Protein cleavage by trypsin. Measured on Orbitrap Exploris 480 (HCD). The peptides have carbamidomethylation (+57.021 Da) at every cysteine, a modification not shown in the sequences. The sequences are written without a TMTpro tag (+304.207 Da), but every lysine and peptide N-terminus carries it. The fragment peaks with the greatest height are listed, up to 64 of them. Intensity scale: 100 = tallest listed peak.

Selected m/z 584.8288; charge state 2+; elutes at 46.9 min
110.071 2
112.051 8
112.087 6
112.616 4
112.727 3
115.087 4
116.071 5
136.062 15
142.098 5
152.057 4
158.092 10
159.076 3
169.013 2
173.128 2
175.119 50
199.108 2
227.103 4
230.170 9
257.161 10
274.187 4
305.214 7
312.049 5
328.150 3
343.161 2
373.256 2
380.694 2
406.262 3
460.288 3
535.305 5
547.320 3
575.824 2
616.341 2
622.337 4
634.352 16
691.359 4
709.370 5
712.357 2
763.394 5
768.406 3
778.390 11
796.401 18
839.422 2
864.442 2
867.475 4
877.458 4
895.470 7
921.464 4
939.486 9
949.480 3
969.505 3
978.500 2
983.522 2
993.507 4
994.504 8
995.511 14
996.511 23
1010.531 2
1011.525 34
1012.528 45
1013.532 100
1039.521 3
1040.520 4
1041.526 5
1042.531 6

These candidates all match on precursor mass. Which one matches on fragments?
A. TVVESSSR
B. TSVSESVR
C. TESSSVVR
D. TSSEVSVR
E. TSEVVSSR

C, namely TESSSVVR. Count the b and y ions that match: 3 for A, 5 for B, 13 for C, 7 for D and 5 for E.

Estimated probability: 0.99
Marked peaks: 112.087 = Imm-R-NH3 | 158.092 = y1-NH3 | 175.119 = y1 | 257.161 = y2-NH3 | 274.187 = y2 | 305.214 = whole tag | 373.256 = y3 | 406.262 = b1 | 460.288 = y4 | 535.305 = b2 | 547.320 = y5 | 575.824 = parent-H2O²⁺ | 616.341 = y6-H2O | 622.337 = b3 | 634.352 = y6 | 691.359 = b4-H2O | 709.370 = b4 | 763.394 = y7 | 768.406 = a5 | 778.390 = b5-H2O | 796.401 = b5 | 867.475 = a6 | 877.458 = b6-H2O | 895.470 = b6